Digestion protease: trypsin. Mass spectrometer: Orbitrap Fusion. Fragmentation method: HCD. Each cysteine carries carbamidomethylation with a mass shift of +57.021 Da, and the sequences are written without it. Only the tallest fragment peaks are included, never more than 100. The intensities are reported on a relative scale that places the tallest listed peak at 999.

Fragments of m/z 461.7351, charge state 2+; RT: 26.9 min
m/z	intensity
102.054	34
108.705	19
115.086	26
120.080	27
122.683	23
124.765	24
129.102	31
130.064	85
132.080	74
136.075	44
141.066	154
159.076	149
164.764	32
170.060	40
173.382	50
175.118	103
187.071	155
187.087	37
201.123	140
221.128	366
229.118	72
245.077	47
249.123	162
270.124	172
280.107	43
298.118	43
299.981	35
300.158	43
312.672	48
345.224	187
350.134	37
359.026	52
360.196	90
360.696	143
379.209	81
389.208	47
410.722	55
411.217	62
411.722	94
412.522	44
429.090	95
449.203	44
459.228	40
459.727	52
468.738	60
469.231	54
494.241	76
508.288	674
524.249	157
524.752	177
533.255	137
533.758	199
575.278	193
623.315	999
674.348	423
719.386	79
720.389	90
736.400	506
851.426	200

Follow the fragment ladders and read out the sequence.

Precursor m/z 461.7351 at 2+ works out to 921.456 Da neutral mass.

The y ladder begins at 19.018 (water plus a proton) and is read from the C-terminus:
y1 175.118: +156.100 = R
y3 345.224: +170.106 = tentatively A + V, or G + L/I, order unknown
y4 508.288: +163.064 = Y
y5 623.315: +115.027 = D
y6 736.400: +113.085 = L/I
y7 851.426: +115.026 = D
Last y ion to MH+: 71.04 = A

b ions read from the N-terminal end; the starting point is a proton (1.007):
b(n) 187.071: +186.064 = tentatively W, or A + D, or E + G, order unknown
b(n) 300.158: +113.087 = L/I

Partial sequence: ADLDY{170.106}R. Read L as L or I.

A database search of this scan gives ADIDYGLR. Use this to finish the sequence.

GL accounts for the 170.106 gap (calc. 170.106).
Peptide mass: 921.456 Da (calculated).

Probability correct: 99%
Annotated peaks: y1 (175.118), y3 (345.224), y4 (508.288), y5 (623.315), y6 (736.400), y7 (851.426), b2 (187.071), b3 (300.158), a2 (159.076), int. DI-28 (201.123), int. DI (229.118), int. IDYG (449.203), imm Y (136.075)